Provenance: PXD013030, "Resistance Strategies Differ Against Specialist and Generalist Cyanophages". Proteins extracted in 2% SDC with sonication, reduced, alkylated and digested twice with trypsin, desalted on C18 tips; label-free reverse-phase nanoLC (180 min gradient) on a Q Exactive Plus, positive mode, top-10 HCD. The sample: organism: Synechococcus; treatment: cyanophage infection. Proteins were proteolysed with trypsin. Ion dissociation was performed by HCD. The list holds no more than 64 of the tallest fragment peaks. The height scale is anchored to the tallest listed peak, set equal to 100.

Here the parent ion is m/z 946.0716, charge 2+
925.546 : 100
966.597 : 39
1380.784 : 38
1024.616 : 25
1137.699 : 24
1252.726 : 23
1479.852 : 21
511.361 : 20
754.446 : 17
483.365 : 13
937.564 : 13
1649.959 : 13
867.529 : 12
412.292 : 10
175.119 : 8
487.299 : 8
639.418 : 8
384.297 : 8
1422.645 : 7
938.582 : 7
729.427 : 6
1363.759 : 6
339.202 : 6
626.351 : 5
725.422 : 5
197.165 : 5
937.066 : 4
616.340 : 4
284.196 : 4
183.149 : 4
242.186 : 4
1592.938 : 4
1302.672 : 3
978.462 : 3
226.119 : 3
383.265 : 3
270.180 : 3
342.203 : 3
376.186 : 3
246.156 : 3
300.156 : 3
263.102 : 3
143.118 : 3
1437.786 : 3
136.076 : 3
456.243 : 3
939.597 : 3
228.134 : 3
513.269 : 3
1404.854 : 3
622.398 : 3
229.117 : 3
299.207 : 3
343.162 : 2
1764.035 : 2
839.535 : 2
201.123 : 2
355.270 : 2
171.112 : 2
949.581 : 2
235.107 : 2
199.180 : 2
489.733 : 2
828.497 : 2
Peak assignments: 143.118 internal IG-CO, 171.112 internal IG, 175.119 y1, 201.123 internal DL-CO, 228.134 internal VQ, 229.117 internal DL, 242.186 b2, 246.156 y2, 270.180 internal GLV, 284.196 internal IGL, 299.207 b3, 342.203 internal VLE, 343.162 internal VQD, 383.265 internal IGLV, 384.297 a4, 412.292 b4, 456.243 internal LVQD, 483.365 a5, 487.299 y4, 511.361 b5, 616.340 y5, 622.398 b6-NH3, 639.418 b6, 729.427 y6, 754.446 b7, 828.497 y7, 839.535 a8, 867.529 b8, 925.546 y8, 937.066 prec-H2O^2, 937.564 prec-NH3^2, 966.597 b9, 1024.616 y9, 1137.699 y10, 1252.726 y11, 1363.759 y12-NH3, 1380.784 y12, 1404.854 b13, 1479.852 y13, 1592.938 y14, 1649.959 y15
Potential peptides:
1. KIGLVQDLVPVLEQIAR	99%
Error: -0.8 ppm
Matched intensity: 85%
Bond coverage: 14 of 16
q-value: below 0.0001